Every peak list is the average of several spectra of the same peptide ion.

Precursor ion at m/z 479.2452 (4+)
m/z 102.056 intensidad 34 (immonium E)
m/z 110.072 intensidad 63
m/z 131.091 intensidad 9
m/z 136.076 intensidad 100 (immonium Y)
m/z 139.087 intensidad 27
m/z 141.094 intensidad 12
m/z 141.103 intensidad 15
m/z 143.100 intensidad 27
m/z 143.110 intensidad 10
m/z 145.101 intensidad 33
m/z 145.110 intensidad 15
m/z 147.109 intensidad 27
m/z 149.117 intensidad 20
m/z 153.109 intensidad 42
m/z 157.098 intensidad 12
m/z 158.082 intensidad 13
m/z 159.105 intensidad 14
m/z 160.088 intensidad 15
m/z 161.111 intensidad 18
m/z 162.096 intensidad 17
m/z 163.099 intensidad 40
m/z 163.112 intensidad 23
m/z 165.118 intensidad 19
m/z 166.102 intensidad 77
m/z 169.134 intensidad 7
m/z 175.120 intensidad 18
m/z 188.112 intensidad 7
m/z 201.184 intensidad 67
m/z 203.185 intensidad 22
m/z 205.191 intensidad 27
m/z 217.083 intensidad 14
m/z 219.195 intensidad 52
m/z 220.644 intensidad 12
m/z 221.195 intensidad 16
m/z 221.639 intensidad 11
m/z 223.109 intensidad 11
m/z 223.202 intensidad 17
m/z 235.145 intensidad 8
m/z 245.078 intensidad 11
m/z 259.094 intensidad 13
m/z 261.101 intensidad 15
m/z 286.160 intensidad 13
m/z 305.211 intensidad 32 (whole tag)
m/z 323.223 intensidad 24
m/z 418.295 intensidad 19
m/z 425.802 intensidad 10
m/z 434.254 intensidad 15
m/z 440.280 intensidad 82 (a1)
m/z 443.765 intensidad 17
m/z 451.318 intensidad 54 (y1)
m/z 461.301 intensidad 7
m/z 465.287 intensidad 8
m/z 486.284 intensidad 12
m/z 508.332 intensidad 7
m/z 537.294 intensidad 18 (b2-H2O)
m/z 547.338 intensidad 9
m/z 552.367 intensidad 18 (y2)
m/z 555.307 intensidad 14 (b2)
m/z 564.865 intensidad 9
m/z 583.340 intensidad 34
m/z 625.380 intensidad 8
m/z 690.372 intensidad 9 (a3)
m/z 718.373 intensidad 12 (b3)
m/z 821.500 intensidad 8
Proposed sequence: [iTRAQ8plex]-YSYVDEN[Deamidated]GETK[iTRAQ8plex]
Certainty: probable
Modified residues: an iTRAQ 8-plex tag on the N-terminus, deamidation on N7 and an iTRAQ 8-plex tag on K11
Chemical formula: C70[13C]14H128N18[15N]2O30
Bonds covered: 4 of 10
Protein match: DNA-binding protein H-NS (hns, P0ACF8)
Position in protein: 97-107
Species: Escherichia coli
Order not shown by the fragments: Y1-S2, V4-E9

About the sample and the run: The sample was taken from Escherichia coli. Fragmentation method: HCD.